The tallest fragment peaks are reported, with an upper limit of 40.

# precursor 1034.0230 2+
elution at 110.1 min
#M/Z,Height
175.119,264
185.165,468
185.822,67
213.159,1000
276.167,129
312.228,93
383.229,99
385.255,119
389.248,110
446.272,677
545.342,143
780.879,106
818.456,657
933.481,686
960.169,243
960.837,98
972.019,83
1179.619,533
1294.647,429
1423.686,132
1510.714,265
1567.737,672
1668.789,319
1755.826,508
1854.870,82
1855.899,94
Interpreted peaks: 175.119 is y1 +R | 276.167 is y2 +T | 389.248 is y3 +L | 446.272 is y4 +G | 545.342 is y5 +V | 818.456 is y7 +C[+57.0215]L | 933.481 is y8 +D | 1179.619 is y10 +FV | 1294.647 is y11 +D | 1423.686 is y12 +E | 1510.714 is y13 +S | 1567.737 is y14 +G | 1668.789 is y15 +T | 1755.826 is y16 +S | 213.159 is b2 +VL | 312.228 is b3 +V | 185.165 is a2
What it could be:
- VLVSTGSEDFVDC[+57.0215]LVGLTR (99%)
Molecular formula: C89H147N23O31S
Monoisotopic mass: 2066.0354 Da
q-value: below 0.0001
Protein: Uncharacterized protein (KK1_009853, A0A151TU99)
Position in protein: 104-122
Organism: Cajanus cajan

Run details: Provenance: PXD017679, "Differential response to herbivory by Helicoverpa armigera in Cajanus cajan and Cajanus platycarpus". The sample was prepared from Cajanus cajan. Experimental condition: material: leaf. Proteins were cut into peptides with trypsin. The peptides were measured on Q Exactive HF.